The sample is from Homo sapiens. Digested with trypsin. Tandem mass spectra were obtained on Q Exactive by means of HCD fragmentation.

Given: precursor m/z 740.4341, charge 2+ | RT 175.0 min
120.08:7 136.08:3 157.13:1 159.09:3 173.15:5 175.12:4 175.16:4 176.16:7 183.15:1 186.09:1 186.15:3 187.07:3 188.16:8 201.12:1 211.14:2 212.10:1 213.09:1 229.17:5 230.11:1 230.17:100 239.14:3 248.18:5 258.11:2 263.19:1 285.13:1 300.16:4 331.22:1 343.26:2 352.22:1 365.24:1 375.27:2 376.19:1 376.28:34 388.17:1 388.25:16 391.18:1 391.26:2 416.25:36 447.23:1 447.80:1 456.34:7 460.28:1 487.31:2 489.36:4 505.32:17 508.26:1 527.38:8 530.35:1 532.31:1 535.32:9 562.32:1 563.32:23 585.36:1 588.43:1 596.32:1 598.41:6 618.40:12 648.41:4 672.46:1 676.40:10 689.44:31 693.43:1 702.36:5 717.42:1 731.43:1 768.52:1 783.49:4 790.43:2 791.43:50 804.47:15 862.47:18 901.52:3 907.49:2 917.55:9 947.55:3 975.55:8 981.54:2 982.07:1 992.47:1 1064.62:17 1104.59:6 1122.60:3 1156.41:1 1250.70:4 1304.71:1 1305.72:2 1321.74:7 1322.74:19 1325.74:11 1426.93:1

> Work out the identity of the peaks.
120.08 immonium F, 159.09 immonium W, 187.07 DA internal, 230.17 cleaved tag, 300.16 LDA internal, 376.19 FLD internal, 376.28 y1, 388.25 a1, 416.25 b1, 447.23 FLDA internal, 487.31 y2-H2O, 505.32 y2, 535.32 a2, 563.32 b2, 618.40 y3, 648.41 a3, 676.40 b3, 689.44 y4, 731.43 p-H2O++, 791.43 b4, 804.47 y5, 862.47 b5, 917.55 y6, 947.55 a6, 975.55 b6, 1064.62 y7, 1104.59 b7

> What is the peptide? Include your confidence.
1. [TMT6plex]-WFLDALEK[TMT6plex] - near certain